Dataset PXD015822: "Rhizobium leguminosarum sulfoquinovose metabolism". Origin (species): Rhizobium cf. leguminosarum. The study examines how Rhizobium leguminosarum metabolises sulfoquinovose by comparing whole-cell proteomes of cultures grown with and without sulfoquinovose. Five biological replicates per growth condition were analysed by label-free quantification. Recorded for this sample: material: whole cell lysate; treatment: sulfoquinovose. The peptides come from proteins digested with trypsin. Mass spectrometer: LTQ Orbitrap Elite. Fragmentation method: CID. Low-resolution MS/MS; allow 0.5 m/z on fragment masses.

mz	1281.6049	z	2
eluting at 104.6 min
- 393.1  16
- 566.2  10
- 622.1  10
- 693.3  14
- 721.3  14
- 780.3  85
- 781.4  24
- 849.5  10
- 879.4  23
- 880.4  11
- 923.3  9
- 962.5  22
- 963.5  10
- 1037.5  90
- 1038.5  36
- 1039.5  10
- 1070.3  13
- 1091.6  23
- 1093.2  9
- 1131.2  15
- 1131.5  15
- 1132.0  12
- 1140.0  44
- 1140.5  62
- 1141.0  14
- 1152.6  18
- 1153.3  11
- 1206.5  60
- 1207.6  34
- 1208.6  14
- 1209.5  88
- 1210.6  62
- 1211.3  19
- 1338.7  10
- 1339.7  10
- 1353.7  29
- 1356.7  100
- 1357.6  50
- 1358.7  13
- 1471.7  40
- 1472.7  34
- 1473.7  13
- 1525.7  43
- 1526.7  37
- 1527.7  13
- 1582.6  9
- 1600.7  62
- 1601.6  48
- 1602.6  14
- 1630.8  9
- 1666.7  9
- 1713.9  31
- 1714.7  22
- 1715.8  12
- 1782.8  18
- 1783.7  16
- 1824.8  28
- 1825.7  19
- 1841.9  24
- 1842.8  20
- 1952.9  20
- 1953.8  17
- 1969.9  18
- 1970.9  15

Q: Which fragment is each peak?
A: 693.3: y6; 780.3: y7 +S; 879.4: y8 +V; 1037.5: y10 +GT; 1152.6: y11 +D; 1209.5: y12 +G; 1356.7: y13 +F; 1471.7: y14 +D; 1600.7: y15 +E; 1713.9: y16 +I; 1841.9: y17 +Q; 1969.9: y18 +Q; 1140.5: y21++ +PVL; 721.3: b7; 849.5: b8 +Q; 962.5: b9 +I; 1091.6: b10 +E; 1206.5: b11 +D; 1353.7: b12 +F; 1525.7: b14 +GD; 1782.8: b17 +GTV; 1338.7: y13-H2O; 1824.8: y17-NH3; 1952.9: y18-NH3; 1131.2: y21-H2O++; 1666.7: b16-NH3; 1582.6: b15 or y15-H2O; 781.4: y7 isotope; 880.4: y8 isotope; 963.5: b9 isotope; 1038.5: y10 isotope; 1207.6: b11 isotope; 1210.6: y12 isotope; 1339.7: y13-H2O isotope; 1357.6: y13 isotope; 1472.7: y14 isotope; 1526.7: b14 isotope; 1601.6: y15 isotope; 1714.7: y16 isotope; 1783.7: b17 isotope; 1825.7: y17-NH3 isotope; 1842.8: y17 isotope; 1953.8: y18-NH3 isotope; 1970.9: y18 isotope

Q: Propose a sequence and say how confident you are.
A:
#1 APDPVLQQIEDFGDGTVSANDAFR - confident, 99%

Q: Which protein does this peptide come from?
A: 3D-(3,5/4)-trihydroxycyclohexane-1,2-dione acylhydrolase (Decyclizing) (A4A59_17520, A0A154IIN4, Rhizobium leguminosarum), residues 125 to 148 (not unique: other genes encoding it, 11).